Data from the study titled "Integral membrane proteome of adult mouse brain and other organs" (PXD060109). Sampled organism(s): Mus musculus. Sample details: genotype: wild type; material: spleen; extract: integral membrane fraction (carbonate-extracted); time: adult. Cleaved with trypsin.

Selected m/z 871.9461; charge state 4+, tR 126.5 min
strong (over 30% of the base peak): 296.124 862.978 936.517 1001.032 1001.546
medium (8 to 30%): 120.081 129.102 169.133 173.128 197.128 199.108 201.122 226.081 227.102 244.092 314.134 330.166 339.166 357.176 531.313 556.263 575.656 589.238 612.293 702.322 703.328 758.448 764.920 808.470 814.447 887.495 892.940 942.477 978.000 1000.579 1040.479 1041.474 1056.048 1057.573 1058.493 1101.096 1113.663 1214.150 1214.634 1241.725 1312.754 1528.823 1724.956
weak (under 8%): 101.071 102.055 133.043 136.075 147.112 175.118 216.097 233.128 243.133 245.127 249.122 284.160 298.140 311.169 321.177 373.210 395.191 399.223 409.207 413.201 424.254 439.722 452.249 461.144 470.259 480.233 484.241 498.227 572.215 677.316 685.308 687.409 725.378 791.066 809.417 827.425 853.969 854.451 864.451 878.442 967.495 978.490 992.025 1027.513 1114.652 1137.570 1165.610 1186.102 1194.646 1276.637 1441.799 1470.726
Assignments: y(1) +K 147.112 | y(3) +SS 321.177 | y(5) +PL 531.313 | y(6) +R 687.409 | y(7) +A 758.448 | y(8) +E 887.495 | y(9) +L 1000.579 | y(10) +I 1113.663 | y(11) +Q 1241.725 | y(12) +A 1312.754 | y(13) +E 1441.799 | y(14) +S 1528.823 | y(14)^2+ 764.920 | y(15)^2+ +V 814.447 | y(16) +P 1724.956 | y(16)^2+ 862.978 | y(16)^3+ 575.656 | y(17)^2+ +F 936.517 | y(18)^2+ +E 1001.032 | y(19)^2+ +I 1057.573 | y(20)^2+ +S 1101.096 | y(21)^2+ +E 1165.610 | y(22)^2+ +P 1214.150 | b(2) +EN 244.092 | b(3) +L 357.176 | b(4) +L 470.259 | b(7) +KDN 827.425 | b(9) +C[+57.0215]A 1058.493 | y(1)-H2O 129.102 | y(16)-H2O^2+ 853.969 | y(18)-H2O^2+ 992.025 | b(2)-H2O 226.081 | b(3)-H2O 339.166 | b(4)-H2O 452.249 | b(7)-H2O 809.417 | b(9)-H2O 1040.479 | b(9)-NH3 1041.474 | b(12)-H2O^2+ 677.316 | a(1) 102.055 | a(2) 216.097 | internal PV-CO 169.133 | internal SI-CO 173.128 | internal PV 197.128 | internal PE-CO 199.108 | internal SI 201.122 | internal PE 227.102 | internal IE 243.133 | internal FP 245.127 | internal PVS 284.160 | internal PES-H2O 296.124 | internal APE 298.140 | internal PES 314.134 | internal ESI 330.166 | internal PVSE 413.201 | internal DNC[+57.0215]A 461.144 | internal PVSEA 484.241 | internal PESIE 556.263 | internal PESIEF 703.328 | Q immonium 101.071 | F immonium 120.081 | C(cam) immonium 133.043
Interpretation: ENLLKDNC[+57.0215]APESIEFPVSEAQILEARPLSSK (near certain)
Calculated mass: 3483.7555 Da
Mass error: -0.1 ppm
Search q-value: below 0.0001
Species: Mus musculus
Neutral mass: 3483.755 Da
Order taken from the database: E1-N2, K5-N7, C8-A9, P27-L28